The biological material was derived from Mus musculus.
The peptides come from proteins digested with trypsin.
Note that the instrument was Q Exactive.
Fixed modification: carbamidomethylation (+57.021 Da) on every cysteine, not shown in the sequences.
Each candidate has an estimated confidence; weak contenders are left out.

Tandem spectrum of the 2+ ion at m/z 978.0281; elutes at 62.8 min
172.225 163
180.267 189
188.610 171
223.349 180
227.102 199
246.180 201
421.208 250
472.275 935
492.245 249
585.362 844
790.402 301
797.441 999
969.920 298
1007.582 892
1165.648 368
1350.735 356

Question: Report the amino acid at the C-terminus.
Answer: K, that is, lysine.

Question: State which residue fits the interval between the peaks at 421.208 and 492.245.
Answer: Measured gap 71.037 versus residue mass 71.037: a match to alanine (A).

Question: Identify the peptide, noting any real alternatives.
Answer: YKEAIGQGTPIPDLPEVK - 99%

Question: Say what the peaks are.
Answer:
y2 +VK	246.180
y4 +PE	472.275
y5 +L	585.362
y7 +PD	797.441
y9 +PI	1007.582
y11 +GT	1165.648
y13 +GQ	1350.735
b3 +YKE	421.208
b4 +A	492.245
b7 +IGQ	790.402
internal PE	227.102

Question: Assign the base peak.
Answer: Ion: y7. m/z: 797.441. Corresponds to the last 7 residues (PDLPEVK), charge 1+.

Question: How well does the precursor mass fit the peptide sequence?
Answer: The expected m/z is 978.0278, making the error +0.3 ppm.

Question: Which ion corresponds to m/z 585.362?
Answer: The identity of the m/z 585.362 peak is y5: the last 5 residues (LPEVK), charge 1+.

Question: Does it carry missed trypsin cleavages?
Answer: 1 found, after K2.